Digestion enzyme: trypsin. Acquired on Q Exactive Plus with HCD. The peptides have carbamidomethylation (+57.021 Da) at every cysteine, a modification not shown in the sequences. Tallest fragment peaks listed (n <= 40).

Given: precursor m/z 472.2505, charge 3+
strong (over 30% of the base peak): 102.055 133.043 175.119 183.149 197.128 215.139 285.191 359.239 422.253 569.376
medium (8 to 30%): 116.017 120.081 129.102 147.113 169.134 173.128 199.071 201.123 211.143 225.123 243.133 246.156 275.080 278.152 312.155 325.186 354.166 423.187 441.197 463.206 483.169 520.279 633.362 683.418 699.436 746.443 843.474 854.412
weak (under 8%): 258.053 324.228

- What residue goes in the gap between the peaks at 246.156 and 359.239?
  Spacing 113.083 -> leucine or isoleucine (L/I), residue mass 113.084.

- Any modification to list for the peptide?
  The answer is no.

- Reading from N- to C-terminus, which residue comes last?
  Arginine (R).

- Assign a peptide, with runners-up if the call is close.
  ELESICNPIIAR
Confidence: very high, 99%

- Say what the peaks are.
  102.055 is a1; 133.043 is imm(C(cam)); 173.128 is internal-SI-CO; 175.119 is y1; 183.149 is internal-PI-CO; 201.123 is internal-SI; 211.143 is internal-PI; 215.139 is a2; 225.123 is b2-H2O; 243.133 is b2; 246.156 is y2; 275.080 is internal-CN; 285.191 is y5^2+; 324.228 is internal-PII; 325.186 is internal-NPI; 354.166 is b3-H2O; 359.239 is y3; 441.197 is b4-H2O; 569.376 is y5; 683.418 is y6